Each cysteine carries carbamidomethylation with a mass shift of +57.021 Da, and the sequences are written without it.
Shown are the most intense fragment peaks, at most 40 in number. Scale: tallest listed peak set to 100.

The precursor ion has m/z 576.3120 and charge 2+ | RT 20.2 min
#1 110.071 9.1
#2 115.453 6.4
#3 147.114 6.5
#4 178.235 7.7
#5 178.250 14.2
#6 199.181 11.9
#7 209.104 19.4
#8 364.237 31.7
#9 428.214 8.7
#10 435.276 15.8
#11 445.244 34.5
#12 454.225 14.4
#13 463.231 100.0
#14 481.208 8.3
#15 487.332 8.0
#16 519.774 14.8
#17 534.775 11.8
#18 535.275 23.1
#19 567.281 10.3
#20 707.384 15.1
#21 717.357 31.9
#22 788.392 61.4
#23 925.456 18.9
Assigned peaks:
y_9++	463.231
y_8	788.392
y_4	445.244
y_7	717.357
b_3	364.237
internal-HA	209.104
y_9	925.456
b_4	435.276
b_7	707.384
y_10++	519.774
y_9-H2O++	454.225
a_2	199.181
imm(H)	110.071
y_4-NH3	428.214
y_1	147.114
Leading candidate: ILHASGQPNSK
Chance of being right: 99%
Lower-ranked matches: -
Mods: none
Formula: C49H82N16O16
Matched intensity: 81%
Cleavages seen: 6 of 10
From protein: Nucleolin homolog 1 (nucl-1, O45181)
Location: 666-676

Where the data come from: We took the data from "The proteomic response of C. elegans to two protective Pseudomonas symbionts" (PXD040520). The origin of the sample is Caenorhabditis elegans. The study asks how two protective Pseudomonas isolates from the natural C. elegans microbiota change the host proteome. Wild-type worms were raised on peptone-free medium plates with lawns of P. lurida MYb11, P. fluorescens MYb115 or the control E. coli OP50, and were harvested as young adults, with four biological replicates per diet. Sample details: material: whole body; genotype: wild type; treatment: Escherichia coli OP50 (control); time: 12 h post L4 (young adult); medium: peptone-free medium plates. Digestion protease: trypsin. Peptides were fragmented with HCD and the spectra were recorded on Orbitrap Fusion Lumos.